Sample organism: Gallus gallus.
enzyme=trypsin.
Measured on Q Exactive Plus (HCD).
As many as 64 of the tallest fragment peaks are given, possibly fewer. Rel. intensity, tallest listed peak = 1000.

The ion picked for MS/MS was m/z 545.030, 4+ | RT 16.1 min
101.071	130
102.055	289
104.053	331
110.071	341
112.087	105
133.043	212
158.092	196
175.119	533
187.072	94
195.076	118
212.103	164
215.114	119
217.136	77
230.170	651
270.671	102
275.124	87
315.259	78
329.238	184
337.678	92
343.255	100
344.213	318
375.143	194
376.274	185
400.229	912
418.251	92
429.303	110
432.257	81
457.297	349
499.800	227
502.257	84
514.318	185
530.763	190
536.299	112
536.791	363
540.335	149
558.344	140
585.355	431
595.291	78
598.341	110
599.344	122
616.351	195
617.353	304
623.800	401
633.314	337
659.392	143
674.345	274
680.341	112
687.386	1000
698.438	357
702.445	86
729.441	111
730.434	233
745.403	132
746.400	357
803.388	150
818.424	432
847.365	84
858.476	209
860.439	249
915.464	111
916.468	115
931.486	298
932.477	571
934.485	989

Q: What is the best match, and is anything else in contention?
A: [+229.1629]-VQTEMLGEGSLEHHPGAR (very strong, 99%)

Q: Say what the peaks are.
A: 101.071 [imm(Q)]; 102.055 [imm(E)]; 104.053 [imm(M)]; 110.071 [imm(H)]; 112.087 [imm(R-NH3)]; 158.092 [y1-NH3]; 175.119 [y1]; 230.170 [cleaved tag]; 329.238 [b1]; 337.678 [y6^2]; 400.229 [y4]; 429.303 [a2]; 457.297 [b2]; 502.257 [y9^2]; 530.763 [y10^2]; 540.335 [b3-H2O]; 558.344 [b3]; 595.291 [y11^2]; 623.800 [y12^2]; 659.392 [a4]; 674.345 [y6]; 680.341 [y13^2]; 687.386 [b4]; 803.388 [y7]; 818.424 [b5]; 916.468 [y8]
Likely co-fragmented peptide: [+229.1629]-NLGALC[+57.0215]GR [z=2] - 514.318 [b3]; 585.355 [b4]; 633.314 [y6]; 698.438 [b5]; 746.400 [y7]